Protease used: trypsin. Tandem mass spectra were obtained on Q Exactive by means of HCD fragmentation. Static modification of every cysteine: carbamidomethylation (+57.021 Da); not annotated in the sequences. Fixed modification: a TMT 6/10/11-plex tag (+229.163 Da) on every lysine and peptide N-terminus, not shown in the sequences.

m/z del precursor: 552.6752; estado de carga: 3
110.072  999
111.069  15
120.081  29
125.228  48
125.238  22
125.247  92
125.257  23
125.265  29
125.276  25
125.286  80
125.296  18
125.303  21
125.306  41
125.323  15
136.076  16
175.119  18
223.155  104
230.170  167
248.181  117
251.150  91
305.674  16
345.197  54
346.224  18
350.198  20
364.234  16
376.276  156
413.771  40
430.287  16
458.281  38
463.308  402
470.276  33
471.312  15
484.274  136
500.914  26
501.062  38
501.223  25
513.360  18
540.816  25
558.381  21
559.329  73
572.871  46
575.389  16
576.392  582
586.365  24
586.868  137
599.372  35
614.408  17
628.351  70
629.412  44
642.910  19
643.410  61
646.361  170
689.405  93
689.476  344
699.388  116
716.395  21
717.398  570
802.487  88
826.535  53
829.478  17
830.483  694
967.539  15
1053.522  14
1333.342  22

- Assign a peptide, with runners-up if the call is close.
  DLTSALHLLSK
P(correct): 0.99

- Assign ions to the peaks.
  Imm-H 110.072, y2-H2O++ 223.155, tag ion 230.170, internal LH 251.150, b1 345.197, internal LHL 364.234, y1 376.276, y5++ 413.771, a2 430.287, b2 458.281, y2 463.308, b7++ 484.274, b8++ 540.816, y3-H2O 558.381, b3 559.329, y3 576.392, b4-H2O 628.351, b4 646.361, a5 689.405, y4 689.476, b5-H2O 699.388, b5 717.398, a6 802.487, y5 826.535, b6 830.483, b7 967.539

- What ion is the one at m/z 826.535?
  For m/z 826.535, the assignment is y5: the last 5 residues (HLLSK), charge 1+.

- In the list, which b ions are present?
  b1, b2, b3, b4, b5, b6, b7 and b8.

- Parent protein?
  Spectrin beta chain (A0A8C5BYG9), residues 674 to 684; it is shared, with other genes numbering 9.

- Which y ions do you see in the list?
  y1, y2, y3, y4 and y5.